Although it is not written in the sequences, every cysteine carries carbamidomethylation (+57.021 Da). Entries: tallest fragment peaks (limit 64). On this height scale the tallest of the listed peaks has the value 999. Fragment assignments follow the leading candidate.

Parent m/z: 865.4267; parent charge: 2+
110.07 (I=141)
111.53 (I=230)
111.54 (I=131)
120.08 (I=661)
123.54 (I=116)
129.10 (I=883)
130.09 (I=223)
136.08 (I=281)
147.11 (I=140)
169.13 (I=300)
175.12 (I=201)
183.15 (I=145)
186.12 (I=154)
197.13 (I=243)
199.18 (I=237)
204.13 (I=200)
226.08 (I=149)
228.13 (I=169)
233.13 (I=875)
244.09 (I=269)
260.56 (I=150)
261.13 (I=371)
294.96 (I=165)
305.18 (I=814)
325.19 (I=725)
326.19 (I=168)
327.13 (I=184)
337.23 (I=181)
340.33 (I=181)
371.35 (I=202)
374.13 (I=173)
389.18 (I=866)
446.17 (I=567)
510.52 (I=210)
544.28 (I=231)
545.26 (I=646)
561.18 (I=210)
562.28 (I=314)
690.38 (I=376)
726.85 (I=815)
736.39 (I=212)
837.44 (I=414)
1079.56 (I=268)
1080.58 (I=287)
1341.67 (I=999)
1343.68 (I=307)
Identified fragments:
| m/z | ion |
|---|---|
| 1341.67 | y11+ |
| 129.10 | y1-H2O+ |
| 233.13 | a2+ |
| 389.18 | b3+ |
| 726.85 | y12-NH3++ |
| 305.18 | y3+ |
| 325.19 | b3-CH4SO+ |
| 120.08 | immonium F |
| 545.26 | y5-NH3+ |
| 837.44 | y7+ |
| 690.38 | y6+ |
| 261.13 | b2+ |
| 562.28 | y5+ |
| 1080.58 | y9+ M+1 |
| 1079.56 | y9+ |
| 197.13 | b2-CH4SO+ |
| 544.28 | y5-H2O+ |
| 130.09 | y1-NH3+ |
| 204.13 | y2+ |
| 186.12 | y2-H2O+ |
| 147.11 | y1+ |
Candidates, best first:
- M(ox)LQFDELFKQETGK: very strong, 99%
Elemental formula: C77H120N18O25S
Monoisotopic mass: 1728.8393 Da
Precursor mass error: -0.2 ppm
Share of listed intensity explained: 67%
Bonds covered: 9 of 13
From protein: Alpha-N-acetylgalactosaminide alpha-2,6-sialyltransferase 5 (ST6GALNAC5, Q9BVH7)
Species: Homo sapiens
Precursor neutral mass: 1728.839 Da
Order taken from the database: M1-L2, F4-D5, E6-L7, Q10-E11

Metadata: Source species: Homo sapiens. Digestion enzyme: trypsin. How were the ions fragmented? By HCD.